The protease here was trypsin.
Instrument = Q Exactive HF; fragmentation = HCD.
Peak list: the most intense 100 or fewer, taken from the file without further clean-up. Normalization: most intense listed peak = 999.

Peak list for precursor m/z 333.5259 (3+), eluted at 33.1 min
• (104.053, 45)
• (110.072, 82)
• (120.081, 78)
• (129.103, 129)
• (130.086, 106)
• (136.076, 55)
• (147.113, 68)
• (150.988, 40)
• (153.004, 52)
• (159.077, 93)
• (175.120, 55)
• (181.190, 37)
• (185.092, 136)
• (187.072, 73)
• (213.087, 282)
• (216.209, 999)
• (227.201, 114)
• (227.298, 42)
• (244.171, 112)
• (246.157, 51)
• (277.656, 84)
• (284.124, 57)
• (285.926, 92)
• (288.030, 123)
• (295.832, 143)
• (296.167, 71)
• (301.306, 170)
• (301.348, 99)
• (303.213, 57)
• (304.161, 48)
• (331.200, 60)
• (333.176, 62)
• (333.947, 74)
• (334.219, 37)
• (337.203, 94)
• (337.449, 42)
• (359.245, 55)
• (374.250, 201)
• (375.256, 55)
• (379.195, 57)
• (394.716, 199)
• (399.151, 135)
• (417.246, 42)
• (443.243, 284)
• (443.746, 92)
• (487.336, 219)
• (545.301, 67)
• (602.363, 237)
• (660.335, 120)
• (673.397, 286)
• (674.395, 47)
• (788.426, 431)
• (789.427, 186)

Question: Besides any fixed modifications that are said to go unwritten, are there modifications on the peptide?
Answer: No reportable modification.

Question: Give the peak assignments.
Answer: 147.113 y1 +K, 303.213 y2 +R, 374.250 y3 +A, 487.336 y4 +L, 244.171 y4^2+, 602.363 y5 +D, 673.397 y6 +A, 337.203 y6^2+, 788.426 y7 +D, 394.716 y7^2+, 443.243 y8^2+ +P, 295.832 y8^3+, 129.103 y1-H2O, 130.086 y1-NH3, 379.195 b4-H2O, 284.124 int PDA, 399.151 int PDAD, 296.167 y8^3+ isotope, 375.256 y3 isotope, 443.746 y8^2+ isotope, 674.395 y6 isotope, 789.427 y7 isotope

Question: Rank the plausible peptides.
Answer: LPDADLARK 99%